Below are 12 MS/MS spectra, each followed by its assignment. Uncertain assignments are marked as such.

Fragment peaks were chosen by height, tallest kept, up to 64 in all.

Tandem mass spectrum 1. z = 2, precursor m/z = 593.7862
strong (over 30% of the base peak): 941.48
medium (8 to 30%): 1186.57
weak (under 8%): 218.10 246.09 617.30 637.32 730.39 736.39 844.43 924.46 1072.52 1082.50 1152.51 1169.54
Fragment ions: 637.32 is y4; 736.39 is y5; 1186.57 is parent
Assignment: ESSFVEK[+86.0368]M[+15.9949]K (0.35); alternatively ESSFVEKM[+15.9949]K[+86.0368] (0.05); alternatively other (0.60)

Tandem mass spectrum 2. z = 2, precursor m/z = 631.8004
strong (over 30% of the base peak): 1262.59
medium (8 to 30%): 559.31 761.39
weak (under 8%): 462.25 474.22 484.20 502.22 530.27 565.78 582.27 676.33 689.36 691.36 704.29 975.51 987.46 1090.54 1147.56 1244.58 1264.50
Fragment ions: 462.25 is y4; 474.22 is a4; 484.20 is b4-H2O; 502.22 is b4; 559.31 is y5; 565.78 is y10-NH3++; 704.29 is b6; 761.39 is y7; 975.51 is y8; 987.46 is b9; 1090.54 is y9; 1147.56 is y10; 1262.59 is parent
Assignment: DGDK[+86.0368]MAPSVEK (0.90)
Modified residues: hydroxyisobutyrylation on K4 | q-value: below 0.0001

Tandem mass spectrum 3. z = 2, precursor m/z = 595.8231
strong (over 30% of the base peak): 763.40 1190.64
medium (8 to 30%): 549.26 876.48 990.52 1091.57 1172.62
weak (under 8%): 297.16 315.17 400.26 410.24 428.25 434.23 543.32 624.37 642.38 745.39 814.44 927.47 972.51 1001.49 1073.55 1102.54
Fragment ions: 297.16 is b3-H2O; 315.17 is b3; 400.26 is a4; 410.24 is b4-H2O; 428.25 is b4; 434.23 is y4; 543.32 is TNIK[+86.0368] internal; 549.26 is y5; 624.37 is b5-H2O; 642.38 is b5; 745.39 is y6-H2O; 763.40 is y6; 814.44 is b7; 876.48 is y7; 972.51 is y8-H2O; 990.52 is y8; 1073.55 is y9-H2O; 1091.57 is y9; 1190.64 is parent
Assignment: VTNIK[+86.0368]DGTTR (0.90)
Modified residues: hydroxyisobutyrylation on K5 | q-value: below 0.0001

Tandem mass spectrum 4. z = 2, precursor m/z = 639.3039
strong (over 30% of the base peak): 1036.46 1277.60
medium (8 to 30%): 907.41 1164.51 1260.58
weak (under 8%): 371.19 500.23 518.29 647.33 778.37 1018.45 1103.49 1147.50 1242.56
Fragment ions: 371.19 is b3; 500.23 is b4; 518.29 is y3; 647.33 is y4; 778.37 is y5; 907.41 is y6; 1018.45 is y7-H2O; 1036.46 is y7; 1103.49 is b8; 1164.51 is y8; 1277.60 is parent
Assignment: IQEEMEK[+86.0368]ER (0.85); alternatively other (0.15)
Modified residues: hydroxyisobutyrylation on K7 | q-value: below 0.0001

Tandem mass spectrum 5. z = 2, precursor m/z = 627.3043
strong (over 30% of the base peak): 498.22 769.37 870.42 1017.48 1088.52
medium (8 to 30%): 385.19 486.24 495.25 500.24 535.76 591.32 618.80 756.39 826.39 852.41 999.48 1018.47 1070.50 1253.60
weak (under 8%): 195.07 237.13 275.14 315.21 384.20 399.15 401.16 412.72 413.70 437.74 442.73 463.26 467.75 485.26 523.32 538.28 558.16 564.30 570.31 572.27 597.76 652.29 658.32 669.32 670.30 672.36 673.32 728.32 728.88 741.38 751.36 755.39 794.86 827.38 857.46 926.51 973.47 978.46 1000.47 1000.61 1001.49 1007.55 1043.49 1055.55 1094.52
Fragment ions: 195.07 is b2-H2O; 237.13 is y2; 384.20 is y3; 385.19 is b7++; 399.15 is b4; 463.26 is K[+86.0368]TF internal; 498.22 is b5; 500.24 is b9-H2O++; 535.76 is b10-H2O++; 618.80 is parent-NH3++; 751.36 is b7-H2O; 756.39 is y6; 769.37 is b7; 852.41 is b8-H2O; 870.42 is b8; 926.51 is y8; 999.48 is b9-H2O; 1000.47 is b9-NH3; 1017.48 is b9; 1070.50 is b10-H2O; 1088.52 is b10; 1253.60 is parent
Assignment: DPDAVGK[+86.0368]TFAF (0.90)
Modified residues: hydroxyisobutyrylation on K7 | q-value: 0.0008

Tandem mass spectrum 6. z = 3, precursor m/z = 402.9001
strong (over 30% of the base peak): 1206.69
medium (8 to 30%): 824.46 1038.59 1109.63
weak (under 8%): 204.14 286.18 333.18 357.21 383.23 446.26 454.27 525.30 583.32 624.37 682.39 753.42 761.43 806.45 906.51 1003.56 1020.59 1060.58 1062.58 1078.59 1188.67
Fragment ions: 204.14 is y2; 286.18 is AK[+86.0368] internal; 333.18 is y3; 357.21 is AK[+86.0368]A internal; 383.23 is b3; 446.26 is y4; 454.27 is b4; 525.30 is b5; 583.32 is y5; 624.37 is b6; 682.39 is y6; 753.42 is y7; 761.43 is b7; 806.45 is y8-H2O; 824.46 is y8; 1003.56 is b9; 1020.59 is y9-H2O; 1038.59 is y9; 1060.58 is b10; 1109.63 is y10; 1206.69 is parent
Assignment: PAK[+86.0368]AAVHLEGK (0.90)
Modified residues: hydroxyisobutyrylation on K3 | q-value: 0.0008

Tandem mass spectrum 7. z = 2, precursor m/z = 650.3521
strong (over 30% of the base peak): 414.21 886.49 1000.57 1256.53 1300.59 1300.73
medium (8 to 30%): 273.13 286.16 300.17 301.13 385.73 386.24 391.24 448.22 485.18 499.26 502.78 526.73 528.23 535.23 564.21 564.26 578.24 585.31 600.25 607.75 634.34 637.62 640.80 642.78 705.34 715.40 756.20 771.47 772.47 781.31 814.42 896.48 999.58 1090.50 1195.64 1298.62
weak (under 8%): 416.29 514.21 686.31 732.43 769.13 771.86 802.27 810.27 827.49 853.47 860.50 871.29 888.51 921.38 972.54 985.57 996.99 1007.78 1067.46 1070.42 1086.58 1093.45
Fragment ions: none
Assignment: unidentified

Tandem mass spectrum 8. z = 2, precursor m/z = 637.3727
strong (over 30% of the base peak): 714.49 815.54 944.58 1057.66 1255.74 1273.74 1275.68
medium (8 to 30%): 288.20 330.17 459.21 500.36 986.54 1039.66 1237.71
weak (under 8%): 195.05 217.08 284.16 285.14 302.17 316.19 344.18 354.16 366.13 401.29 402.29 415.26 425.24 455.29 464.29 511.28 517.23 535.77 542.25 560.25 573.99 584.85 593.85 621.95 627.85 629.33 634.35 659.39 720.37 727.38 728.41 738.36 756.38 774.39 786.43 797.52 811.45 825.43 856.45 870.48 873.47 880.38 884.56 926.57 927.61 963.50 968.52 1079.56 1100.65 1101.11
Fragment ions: 217.08 is b2; 288.20 is y2; 302.17 is a3; 330.17 is b3; 344.18 is LET internal; 401.29 is y3; 415.26 is TK[+86.0368]V internal; 459.21 is b4; 500.36 is y4; 542.25 is b5-H2O; 560.25 is b5; 584.85 is y9-H2O++; 593.85 is y9++; 714.49 is y5; 756.38 is b6-H2O; 774.39 is b6; 797.52 is y6-H2O; 815.54 is y6; 873.47 is b7; 926.57 is y7-H2O; 944.58 is y7; 968.52 is b8-H2O; 986.54 is b8; 1039.66 is y8-H2O; 1057.66 is y8; 1273.74 is parent
Assignment: SELETK[+86.0368]VLIR (0.90)
Modified residues: hydroxyisobutyrylation on K6 | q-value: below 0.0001

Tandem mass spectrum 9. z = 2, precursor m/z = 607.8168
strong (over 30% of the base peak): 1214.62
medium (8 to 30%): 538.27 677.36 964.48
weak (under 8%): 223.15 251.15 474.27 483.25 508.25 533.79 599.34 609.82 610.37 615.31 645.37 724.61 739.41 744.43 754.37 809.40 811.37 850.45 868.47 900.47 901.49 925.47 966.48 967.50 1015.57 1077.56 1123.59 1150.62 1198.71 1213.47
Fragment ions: 223.15 is a2; 251.15 is b2; 474.27 is y4-CH4SO; 538.27 is y4; 677.36 is b5; 964.48 is y7; 1077.56 is y8; 1214.62 is parent
Assignment: HLPK[+86.0368]DPM[+15.9949]FK (0.35); alternatively other (0.65)

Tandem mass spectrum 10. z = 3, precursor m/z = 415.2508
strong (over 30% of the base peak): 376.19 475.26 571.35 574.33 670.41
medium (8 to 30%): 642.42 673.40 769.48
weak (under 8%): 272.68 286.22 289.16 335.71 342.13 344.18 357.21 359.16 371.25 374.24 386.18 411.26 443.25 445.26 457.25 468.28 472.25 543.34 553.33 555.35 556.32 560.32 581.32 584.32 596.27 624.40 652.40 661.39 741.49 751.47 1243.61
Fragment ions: 289.16 is y2; 335.71 is b5++; 344.18 is EK[+86.0368] internal; 357.21 is b3; 376.19 is y3; 443.25 is VEK[+86.0368] internal; 457.25 is y4-H2O; 475.26 is y4; 553.33 is b4-H2O; 556.32 is y5-H2O; 571.35 is b4; 574.33 is y5; 642.42 is a5; 652.40 is b5-H2O; 670.41 is b5; 673.40 is y6; 741.49 is a6; 751.47 is b6-H2O; 769.48 is b6
Assignment: KVEK[+86.0368]VVVSNR (0.65); alternatively K[+86.0368]VEKVVVSNR (0.20)

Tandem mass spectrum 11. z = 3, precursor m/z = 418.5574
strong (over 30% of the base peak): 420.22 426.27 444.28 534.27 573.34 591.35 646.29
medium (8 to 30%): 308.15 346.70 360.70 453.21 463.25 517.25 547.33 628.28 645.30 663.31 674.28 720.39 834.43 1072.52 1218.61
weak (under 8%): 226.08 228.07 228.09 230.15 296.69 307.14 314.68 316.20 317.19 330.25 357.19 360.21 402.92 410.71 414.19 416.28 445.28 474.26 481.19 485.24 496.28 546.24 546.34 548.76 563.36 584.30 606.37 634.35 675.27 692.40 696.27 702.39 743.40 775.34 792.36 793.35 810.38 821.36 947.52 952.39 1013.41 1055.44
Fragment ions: 230.15 is TK internal; 360.70 is b5++; 416.28 is a3; 420.22 is y3; 426.27 is b3-H2O; 444.28 is b3; 474.26 is b7++; 517.25 is y4-NH3; 534.27 is y4; 573.34 is b4-H2O; 591.35 is b4; 645.30 is y5-H2O; 646.29 is y5-NH3; 663.31 is y5; 692.40 is a5; 702.39 is b5-H2O; 720.39 is b5; 792.36 is y6-H2O; 793.35 is y6-NH3; 810.38 is y6; 834.43 is b6; 947.52 is b7
Assignment: K[+86.0368]TKFENLC[+57.0215]K (0.55); alternatively KTK[+86.0368]FENLC[+57.0215]K (0.35)

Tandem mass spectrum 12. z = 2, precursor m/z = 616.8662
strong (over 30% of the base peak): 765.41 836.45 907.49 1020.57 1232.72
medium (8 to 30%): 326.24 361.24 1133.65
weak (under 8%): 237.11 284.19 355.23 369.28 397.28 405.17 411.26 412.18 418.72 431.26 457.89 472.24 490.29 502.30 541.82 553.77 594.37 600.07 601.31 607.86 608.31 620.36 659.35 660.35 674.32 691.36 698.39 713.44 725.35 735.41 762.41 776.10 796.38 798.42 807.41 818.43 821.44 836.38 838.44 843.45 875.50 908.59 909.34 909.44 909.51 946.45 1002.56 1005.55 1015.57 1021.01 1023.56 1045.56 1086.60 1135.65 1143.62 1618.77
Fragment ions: 326.24 is b3; 361.24 is y2; 397.28 is b4; 405.17 is FQE internal; 418.72 is y6++; 472.24 is QEK[+86.0368] internal; 490.29 is y3; 601.31 is y4-NH3; 607.86 is parent-H2O++; 765.41 is y5; 818.43 is y6-H2O; 836.45 is y6; 907.49 is y7; 1002.56 is y8-H2O; 1020.57 is y8; 1086.60 is b9; 1133.65 is y9; 1232.72 is parent
Assignment: VLLAAFQEK[+86.0368]K (0.85); alternatively other (0.15)
Modified residues: hydroxyisobutyrylation on K9 | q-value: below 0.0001

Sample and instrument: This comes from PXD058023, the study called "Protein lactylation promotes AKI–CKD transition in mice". The sample analysed here came from Mus musculus. enzyme=trypsin. Instrument for these spectra: timsTOF Pro. Where isotope peaks gave a fragment's charge, it was converted to its singly charged m/z.